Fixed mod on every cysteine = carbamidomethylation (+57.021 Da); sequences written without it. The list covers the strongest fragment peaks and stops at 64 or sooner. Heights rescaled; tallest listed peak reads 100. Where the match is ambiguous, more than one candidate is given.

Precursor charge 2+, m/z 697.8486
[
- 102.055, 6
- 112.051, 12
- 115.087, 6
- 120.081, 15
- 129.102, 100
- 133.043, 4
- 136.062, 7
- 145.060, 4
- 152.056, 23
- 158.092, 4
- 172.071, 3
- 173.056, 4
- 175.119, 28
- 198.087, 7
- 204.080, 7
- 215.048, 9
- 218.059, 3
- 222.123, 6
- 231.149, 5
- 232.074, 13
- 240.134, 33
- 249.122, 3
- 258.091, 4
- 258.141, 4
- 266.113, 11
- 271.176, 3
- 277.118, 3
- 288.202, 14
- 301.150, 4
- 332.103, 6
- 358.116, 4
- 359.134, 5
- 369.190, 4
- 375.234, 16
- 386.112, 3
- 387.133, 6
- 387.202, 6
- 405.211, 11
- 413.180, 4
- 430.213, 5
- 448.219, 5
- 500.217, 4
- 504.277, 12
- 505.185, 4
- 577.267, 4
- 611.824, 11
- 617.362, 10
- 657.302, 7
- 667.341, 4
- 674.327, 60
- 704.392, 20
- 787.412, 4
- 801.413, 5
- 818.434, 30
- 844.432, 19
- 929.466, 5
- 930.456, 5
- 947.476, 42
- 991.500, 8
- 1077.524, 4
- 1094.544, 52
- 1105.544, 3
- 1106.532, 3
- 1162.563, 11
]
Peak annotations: 102.055: imm. E, 120.081: imm. F, 145.060: a1, 158.092: y1-NH3, 173.056: b1, 175.119: y1, 249.122: FE-CO internal, 271.176: y2-NH3, 277.118: FE internal, 288.202: y2, 301.150: b2, 375.234: y3, 387.202: KFE-H2O internal, 405.211: KFE internal, 448.219: b3, 504.277: y4, 611.824: y10++, 617.362: y5, 704.392: y6, 801.413: y7-NH3, 818.434: y7, 929.466: y8-H2O, 930.456: y8-NH3, 947.476: y8, 1077.524: y9-NH3, 1094.544: y9
Rank 1: (carb)-EKFENSIESLR
How sure: almost certain
Close rivals: -
Modified residues: carbamylation on the N-terminus
Calculated monoisotopic mass: 1393.6838 Da
Backbone bonds with an ion: 10 of 10
Source protein: Serine beta-lactamase-like protein LACTB, mitochondrial (LACTB, P83111)
Protein positions: 296-306
Protein's organism: Homo sapiens
Residues whose order the peaks leave open: none

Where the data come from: The sample under study is from Homo sapiens. Sample details: material: lung tissue; clinical group: lung squamous cell carcinoma tumor; method: label-free LC-MS/MS, Q Exactive, basic reversed-phase fractionation; fraction: bRPLC fraction 05. Proteins were proteolysed with trypsin. Ions fragmented via HCD.